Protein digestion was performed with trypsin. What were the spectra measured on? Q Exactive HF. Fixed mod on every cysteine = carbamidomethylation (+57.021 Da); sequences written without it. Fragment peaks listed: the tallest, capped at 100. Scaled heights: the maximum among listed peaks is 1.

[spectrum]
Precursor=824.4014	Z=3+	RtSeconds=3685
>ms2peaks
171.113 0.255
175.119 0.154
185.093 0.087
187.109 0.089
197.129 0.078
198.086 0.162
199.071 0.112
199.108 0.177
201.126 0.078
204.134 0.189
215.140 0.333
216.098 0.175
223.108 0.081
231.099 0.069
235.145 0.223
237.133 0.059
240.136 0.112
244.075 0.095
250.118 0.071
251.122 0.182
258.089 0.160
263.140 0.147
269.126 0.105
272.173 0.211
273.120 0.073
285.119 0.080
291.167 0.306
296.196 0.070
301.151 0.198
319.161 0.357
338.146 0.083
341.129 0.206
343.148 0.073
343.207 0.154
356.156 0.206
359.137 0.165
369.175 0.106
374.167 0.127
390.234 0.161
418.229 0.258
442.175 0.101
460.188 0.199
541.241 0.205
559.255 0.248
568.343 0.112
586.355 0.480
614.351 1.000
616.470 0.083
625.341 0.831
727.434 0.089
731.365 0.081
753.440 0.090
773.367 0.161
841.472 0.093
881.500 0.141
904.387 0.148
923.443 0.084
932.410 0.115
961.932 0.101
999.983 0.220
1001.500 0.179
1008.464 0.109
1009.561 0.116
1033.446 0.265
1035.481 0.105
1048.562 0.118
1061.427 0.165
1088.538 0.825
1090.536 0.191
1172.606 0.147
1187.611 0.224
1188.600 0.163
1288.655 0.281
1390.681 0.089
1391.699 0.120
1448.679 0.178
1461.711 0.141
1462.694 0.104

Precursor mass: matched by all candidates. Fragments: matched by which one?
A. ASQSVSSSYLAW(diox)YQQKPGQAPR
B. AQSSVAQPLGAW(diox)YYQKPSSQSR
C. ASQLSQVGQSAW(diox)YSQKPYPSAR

A, ASQSVSSSYLAW(diox)YQQKPGQAPR. Matched b and y ions: 13 for A, 3 for B and 1 for C.

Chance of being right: 90%
Identified fragments: y1 +R at 175.119 | y2 +P at 272.173 | y3 +A at 343.207 | y6 +PGQ at 625.341 | y7 +K at 753.440 | y8 +Q at 881.500 | y9 +Q at 1009.561 | y10 +Y at 1172.606 | y11 +W(diox) at 1390.681 | y12 +A at 1461.711 | y12++ at 731.365 | y17++ at 999.983 | b4 at 374.167 | b3-H2O at 269.126 | b4-H2O at 356.156